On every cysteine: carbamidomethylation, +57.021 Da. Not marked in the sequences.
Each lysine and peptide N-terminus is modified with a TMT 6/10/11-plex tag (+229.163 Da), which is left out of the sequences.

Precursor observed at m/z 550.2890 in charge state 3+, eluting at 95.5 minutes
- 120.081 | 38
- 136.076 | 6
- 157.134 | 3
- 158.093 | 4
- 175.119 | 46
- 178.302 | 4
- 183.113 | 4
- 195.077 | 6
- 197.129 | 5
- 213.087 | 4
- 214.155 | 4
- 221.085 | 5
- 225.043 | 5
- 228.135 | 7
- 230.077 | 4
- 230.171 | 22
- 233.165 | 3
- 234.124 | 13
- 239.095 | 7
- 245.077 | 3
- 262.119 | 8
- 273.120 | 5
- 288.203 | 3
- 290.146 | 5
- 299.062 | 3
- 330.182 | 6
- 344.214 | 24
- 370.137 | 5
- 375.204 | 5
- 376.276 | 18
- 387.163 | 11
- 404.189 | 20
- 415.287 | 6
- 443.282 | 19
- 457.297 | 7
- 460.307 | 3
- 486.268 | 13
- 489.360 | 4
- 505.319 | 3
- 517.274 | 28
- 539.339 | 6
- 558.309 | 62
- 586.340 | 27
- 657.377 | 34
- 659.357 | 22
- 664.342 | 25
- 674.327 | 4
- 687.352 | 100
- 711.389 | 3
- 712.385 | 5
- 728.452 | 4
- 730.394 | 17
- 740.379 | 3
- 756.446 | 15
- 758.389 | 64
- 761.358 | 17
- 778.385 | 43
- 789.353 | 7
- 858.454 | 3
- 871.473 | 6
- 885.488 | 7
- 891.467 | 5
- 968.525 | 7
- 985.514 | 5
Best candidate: NVDEAINFINDR
Posterior probability: 99%
Mods: only the fixed ones | Precursor error: +2.0 ppm | Explained intensity: 72% | Cleavages seen: 11 of 11 | Residues the ladder does not order: none
Peaks accounted for: 175.12: y1, 290.15: y2, 404.19: y3, 517.27: y4, 664.34: y5, 778.39: y6, 891.47: y7, 344.21: b1, 443.28: b2, 558.31: b3, 687.35: b4, 758.39: b5, 871.47: b6, 985.51: b7, 158.09: y1-NH3, 273.12: y2-NH3, 387.16: y3-NH3, 761.36: y6-NH3, 740.38: b5-H2O, 415.29: a2, 659.36: a4, 730.39: a5, 228.14: internal IN, 230.08: internal ND, 234.12: internal NF-CO, 245.08: internal DE, 262.12: internal NF, 375.20: internal INF, 120.08: immonium F, 230.17: cleaved tag

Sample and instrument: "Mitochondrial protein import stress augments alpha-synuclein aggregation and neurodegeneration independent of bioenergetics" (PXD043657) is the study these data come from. Taxonomy: Mus musculus. Conditions of this sample: material: spinal cord, Triton X-100 insoluble fraction; extract: 0.5% Triton X-100 insoluble fraction. Protein cleavage by trypsin. The mass spectrometer was Orbitrap Fusion Lumos.